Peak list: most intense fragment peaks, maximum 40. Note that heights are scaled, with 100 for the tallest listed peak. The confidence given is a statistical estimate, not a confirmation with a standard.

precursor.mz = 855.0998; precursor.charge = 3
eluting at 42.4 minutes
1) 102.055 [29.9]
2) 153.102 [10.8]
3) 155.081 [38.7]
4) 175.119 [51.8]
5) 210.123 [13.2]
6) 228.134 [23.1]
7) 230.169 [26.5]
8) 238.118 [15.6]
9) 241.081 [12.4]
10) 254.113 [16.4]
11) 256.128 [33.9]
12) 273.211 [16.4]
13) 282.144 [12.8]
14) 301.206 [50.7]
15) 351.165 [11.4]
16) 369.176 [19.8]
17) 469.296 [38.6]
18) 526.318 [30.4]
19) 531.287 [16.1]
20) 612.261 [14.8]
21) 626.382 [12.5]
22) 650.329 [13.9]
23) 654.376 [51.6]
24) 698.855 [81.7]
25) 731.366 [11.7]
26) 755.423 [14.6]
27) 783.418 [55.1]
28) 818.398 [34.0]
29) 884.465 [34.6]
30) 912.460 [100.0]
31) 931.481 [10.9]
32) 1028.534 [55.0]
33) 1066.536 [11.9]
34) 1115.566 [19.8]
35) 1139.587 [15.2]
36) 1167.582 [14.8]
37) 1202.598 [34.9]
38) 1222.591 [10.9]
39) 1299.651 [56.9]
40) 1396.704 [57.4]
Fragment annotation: 175.119 (y1 +R); 531.287 (y4 +QLD); 731.366 (y6 +AE); 818.398 (y7 +S); 931.481 (y8 +L); 1028.534 (y9 +P); 1115.566 (y10 +S); 1202.598 (y11 +S); 1299.651 (y12 +P); 650.329 (y12²⁺); 1396.704 (y13 +P); 698.855 (y13²⁺); 301.206 (b1 +[TMT6plex]-A); 469.296 (b3 +PA); 526.318 (b4 +G); 654.376 (b5 +Q); 783.418 (b6 +E); 912.460 (b7 +E); 1066.536 (b9 +PG); 1167.582 (b10 +T); 273.211 (a1); 626.382 (a5); 755.423 (a6); 884.465 (a7); 1139.587 (a10); 155.081 (internal-PG); 238.118 (internal-PGT-H2O); 256.128 (internal-PGT); 282.144 (internal-PPS); 369.176 (internal-PPSS); 612.261 (internal-PAGQEE); 102.055 (Imm-E); 230.169 (whole tag)
Suggested sequence: [TMT6plex]-APAGQEEPGTPPSSPLSAEQLDR (99%)
Formula: C106[13C]4H176N29[15N]O40 | Theoretical neutral mass: 2562.2765 Da | Matched intensity: 92% | Bonds covered: 17 of 22 | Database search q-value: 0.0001 | Protein's organism: Homo sapiens | Measured neutral mass: 2562.278 Da | Order not shown by the fragments: P2-A3, P8-G9, A18-E19, Q20-D22

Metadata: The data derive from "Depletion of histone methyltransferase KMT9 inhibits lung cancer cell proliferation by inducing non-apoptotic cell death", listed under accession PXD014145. Species sampled: Homo sapiens. The study asks what the histone methyltransferase KMT9 does in lung cancer cells. A549 lung adenocarcinoma cells were transfected with control siRNA or siRNA against KMT9alpha (4 replicates each), and proteomes were compared by TMT multiplexing alongside RNA-Seq and functional assays. Sample details: strain: A549; material: cells; time: 3 days after transfection; medium: DMEM with 10% fetal calf serum; mixed conditions: siControl and siKMT9alpha knock-down, 4 replicates each. The proteins had been digested by trypsin. How were the spectra acquired? On Q Exactive, using HCD.